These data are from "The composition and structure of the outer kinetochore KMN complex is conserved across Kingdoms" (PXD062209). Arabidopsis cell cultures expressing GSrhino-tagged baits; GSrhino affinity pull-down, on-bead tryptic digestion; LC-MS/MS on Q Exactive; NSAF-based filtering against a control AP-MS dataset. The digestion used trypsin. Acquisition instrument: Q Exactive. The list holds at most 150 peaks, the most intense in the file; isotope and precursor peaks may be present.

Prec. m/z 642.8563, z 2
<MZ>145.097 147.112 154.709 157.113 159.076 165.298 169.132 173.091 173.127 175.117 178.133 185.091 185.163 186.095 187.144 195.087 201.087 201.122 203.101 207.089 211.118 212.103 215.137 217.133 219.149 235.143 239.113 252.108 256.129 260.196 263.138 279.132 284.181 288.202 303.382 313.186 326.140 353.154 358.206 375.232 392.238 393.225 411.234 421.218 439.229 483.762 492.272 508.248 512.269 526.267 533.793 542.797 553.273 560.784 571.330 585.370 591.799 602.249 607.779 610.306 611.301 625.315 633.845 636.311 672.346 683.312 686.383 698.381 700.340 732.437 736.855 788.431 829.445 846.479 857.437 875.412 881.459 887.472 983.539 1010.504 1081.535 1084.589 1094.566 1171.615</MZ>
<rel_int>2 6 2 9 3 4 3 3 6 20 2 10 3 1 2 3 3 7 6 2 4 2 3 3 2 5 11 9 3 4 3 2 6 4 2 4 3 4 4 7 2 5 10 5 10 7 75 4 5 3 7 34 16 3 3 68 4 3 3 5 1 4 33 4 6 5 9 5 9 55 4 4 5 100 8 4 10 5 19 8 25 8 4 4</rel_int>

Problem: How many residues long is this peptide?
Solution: 11 residues in total.

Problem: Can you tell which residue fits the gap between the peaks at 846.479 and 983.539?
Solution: The interval measures 137.060 and matches histidine (H), residue mass 137.059.

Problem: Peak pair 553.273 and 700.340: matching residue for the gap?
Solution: Gap of 147.067 observed, consistent with residue mass 147.068 for phenylalanine (F).

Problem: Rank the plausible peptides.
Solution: LSTHNFPISIR 99%

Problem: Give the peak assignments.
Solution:
mz,ion
175.117,y1
288.202,y2
375.232,y3
585.370,y5
732.437,y6
846.479,y7
983.539,y8
492.272,y8^2
1084.589,y9
542.797,y9^2
1171.615,y10
201.122,b2
439.229,b4
553.273,b5
700.340,b6
358.206,y3-NH3
284.181,y5-H2O^2
829.445,y7-NH3
483.762,y8-NH3^2
533.793,y9-H2O^2
421.218,b4-H2O
683.312,b6-NH3
173.127,a2
411.234,a4
672.346,a6
633.845,parent-H2O^2
211.118,internal TH-CO
239.113,internal TH
252.108,internal HN
353.154,internal THN

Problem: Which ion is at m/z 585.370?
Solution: The peak at m/z 585.370 comes from y5, that is, the last 5 residues (PISIR), charge 1+.

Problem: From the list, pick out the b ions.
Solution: b2, b4, b5 and b6.

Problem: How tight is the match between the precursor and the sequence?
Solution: Theoretical m/z 642.8566; mass error -0.4 ppm.

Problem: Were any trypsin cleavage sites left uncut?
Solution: Missed cleavages: none.